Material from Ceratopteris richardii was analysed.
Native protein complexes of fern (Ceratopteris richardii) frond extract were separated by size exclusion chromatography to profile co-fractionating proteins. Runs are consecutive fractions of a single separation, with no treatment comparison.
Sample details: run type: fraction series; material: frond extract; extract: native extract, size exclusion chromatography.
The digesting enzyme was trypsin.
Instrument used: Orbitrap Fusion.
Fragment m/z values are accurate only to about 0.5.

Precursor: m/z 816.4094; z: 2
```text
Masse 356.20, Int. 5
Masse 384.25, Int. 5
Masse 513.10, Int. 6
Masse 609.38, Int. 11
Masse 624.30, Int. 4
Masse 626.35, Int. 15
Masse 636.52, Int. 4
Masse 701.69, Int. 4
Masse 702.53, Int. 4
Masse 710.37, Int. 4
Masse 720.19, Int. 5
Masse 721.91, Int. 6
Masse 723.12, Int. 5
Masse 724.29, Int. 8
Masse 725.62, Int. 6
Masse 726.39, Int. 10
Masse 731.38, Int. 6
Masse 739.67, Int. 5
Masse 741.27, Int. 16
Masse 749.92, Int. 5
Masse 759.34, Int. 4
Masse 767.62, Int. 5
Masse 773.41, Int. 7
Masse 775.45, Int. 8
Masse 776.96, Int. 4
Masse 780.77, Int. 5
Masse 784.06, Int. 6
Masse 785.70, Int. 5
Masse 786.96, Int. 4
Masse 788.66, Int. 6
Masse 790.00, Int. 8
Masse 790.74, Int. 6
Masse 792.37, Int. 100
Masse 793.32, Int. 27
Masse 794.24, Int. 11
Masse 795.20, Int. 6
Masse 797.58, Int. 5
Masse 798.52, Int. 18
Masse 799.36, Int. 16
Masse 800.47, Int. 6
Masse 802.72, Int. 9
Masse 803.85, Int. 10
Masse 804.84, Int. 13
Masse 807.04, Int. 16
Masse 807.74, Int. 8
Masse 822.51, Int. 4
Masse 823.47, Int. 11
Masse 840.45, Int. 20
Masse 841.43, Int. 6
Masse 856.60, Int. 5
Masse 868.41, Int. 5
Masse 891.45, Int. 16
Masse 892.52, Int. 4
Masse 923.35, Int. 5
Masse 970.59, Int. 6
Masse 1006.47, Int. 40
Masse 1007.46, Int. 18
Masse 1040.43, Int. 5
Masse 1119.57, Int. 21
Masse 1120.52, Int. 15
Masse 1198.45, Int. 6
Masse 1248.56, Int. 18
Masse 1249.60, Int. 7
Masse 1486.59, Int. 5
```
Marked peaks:
| m/z | ion |
|---|---|
| 624.30 | y5 |
| 792.37 | y7 |
| 891.45 | y8 |
| 1006.47 | y9 |
| 1119.57 | y10 |
| 1248.56 | y11 |
| 731.38 | y13(2+) |
| 384.25 | b4 |
| 626.35 | b6 |
| 741.27 | b7 |
| 840.45 | b8 |
| 609.38 | b6-17 |
| 724.29 | b7-17 |
| 822.51 | b8-18 |
| 823.47 | b8-17 |
| 356.20 | a4 |
| 807.74 | p-18(2+) |
| 793.32 | y7+i |
| 841.43 | b8+i |
| 892.52 | y8+i |
| 1007.46 | y9+i |
| 1120.52 | y10+i |
| 1249.60 | y11+i |
Suggested sequence: VANVEIDVPAMM(+15.99)AQK, probability 50%; VANVEIDVPAM(+15.99)MAQK, probability 50%
Organism: Ceratopteris richardii
Measured neutral mass: 1630.804 Da